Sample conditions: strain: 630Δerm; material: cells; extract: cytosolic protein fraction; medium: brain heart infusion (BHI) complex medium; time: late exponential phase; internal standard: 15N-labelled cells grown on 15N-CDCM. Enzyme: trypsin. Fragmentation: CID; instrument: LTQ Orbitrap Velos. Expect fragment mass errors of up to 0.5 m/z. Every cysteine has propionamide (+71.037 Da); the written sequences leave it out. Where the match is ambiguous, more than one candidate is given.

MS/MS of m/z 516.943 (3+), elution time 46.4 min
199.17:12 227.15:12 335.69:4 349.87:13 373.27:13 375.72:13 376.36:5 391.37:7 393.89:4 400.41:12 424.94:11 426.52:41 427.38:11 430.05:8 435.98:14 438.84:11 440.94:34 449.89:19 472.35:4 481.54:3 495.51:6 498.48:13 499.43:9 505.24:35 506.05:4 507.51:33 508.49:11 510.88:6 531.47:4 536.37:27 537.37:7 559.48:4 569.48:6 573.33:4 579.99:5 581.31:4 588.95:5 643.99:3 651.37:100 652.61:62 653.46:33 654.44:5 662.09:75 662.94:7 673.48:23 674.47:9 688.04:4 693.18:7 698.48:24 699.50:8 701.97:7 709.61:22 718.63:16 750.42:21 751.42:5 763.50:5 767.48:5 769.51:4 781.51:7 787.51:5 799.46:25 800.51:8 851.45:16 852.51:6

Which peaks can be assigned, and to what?
* 373.27 = y3 +PEK
* 536.37 = y4 +Y
* 651.37 = y5 +D
* 750.42 = y6 +V
* 375.72 = y6^2+
* 851.45 = y7 +T
* 426.52 = y7^2+
* 662.09 = y11^2+
* 718.63 = y12^2+ +I
* 227.15 = b2 +II
* 569.48 = b5 +KDV
* 698.48 = b6 +E
* 349.87 = b6^2+
* 799.46 = b7 +T
* 400.41 = b7^2+
* 449.89 = b8^2+ +V
* 507.51 = b9^2+ +D
* 701.97 = b12^2+ +YPE
* 709.61 = y12-H2O^2+
* 781.51 = b7-H2O
* 498.48 = b9-H2O^2+
* 199.17 = a2
* 537.37 = y4 isotope
* 699.50 = b6 isotope
* 751.42 = y6 isotope
* 800.51 = b7 isotope
* 852.51 = y7 isotope

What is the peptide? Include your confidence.
* IIKDVETVDYPEK, 0.99

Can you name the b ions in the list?
b2, b5, b6, b7, b8, b9 and b12.

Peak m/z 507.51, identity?
m/z 507.51 = b9^2+; the first 9 residues (IIKDVETVD), charge 2+.

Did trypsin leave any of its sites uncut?
Cleavage was missed after K3, for a total of 1.

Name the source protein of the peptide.
Radical SAM-superfamily protein (CD630_11580, Q18B18), residues 236 to 248.